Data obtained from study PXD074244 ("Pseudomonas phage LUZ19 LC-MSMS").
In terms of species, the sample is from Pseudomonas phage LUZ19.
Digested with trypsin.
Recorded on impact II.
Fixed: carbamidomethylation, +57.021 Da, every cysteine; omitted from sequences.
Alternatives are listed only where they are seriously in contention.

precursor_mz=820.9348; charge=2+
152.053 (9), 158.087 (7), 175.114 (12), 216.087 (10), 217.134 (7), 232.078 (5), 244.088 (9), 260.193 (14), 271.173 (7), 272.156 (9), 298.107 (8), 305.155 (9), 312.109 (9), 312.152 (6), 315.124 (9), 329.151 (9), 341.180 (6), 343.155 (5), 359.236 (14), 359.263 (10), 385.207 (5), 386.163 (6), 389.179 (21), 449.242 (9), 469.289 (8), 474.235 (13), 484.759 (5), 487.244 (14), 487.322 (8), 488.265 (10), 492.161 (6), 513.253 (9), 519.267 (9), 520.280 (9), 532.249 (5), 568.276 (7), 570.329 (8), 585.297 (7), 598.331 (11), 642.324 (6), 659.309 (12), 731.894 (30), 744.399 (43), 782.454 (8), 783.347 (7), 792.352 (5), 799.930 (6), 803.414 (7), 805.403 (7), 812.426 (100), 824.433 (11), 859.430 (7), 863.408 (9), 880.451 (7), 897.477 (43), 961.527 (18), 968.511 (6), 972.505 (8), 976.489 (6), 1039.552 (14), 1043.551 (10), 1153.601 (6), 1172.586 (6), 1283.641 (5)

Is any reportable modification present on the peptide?
None.

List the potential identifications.
RLAQEALDAANEALR, confident, 99%

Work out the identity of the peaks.
359.236 (y3), 744.399 (y7), 859.430 (y8), 972.505 (y9), 1043.551 (y10), 1172.586 (y11), 469.289 (b4), 598.331 (b5), 782.454 (b7), 897.477 (b8), 449.242 (b8^2), 968.511 (b9), 484.759 (b9^2), 1039.552 (b10), 520.280 (b10^2), 1153.601 (b11), 271.173 (y2-NH3), 585.297 (y5-NH3), 1283.641 (y12-NH3), 642.324 (y12-NH3^2), 880.451 (b8-NH3), 812.426 (prec-NH3^2)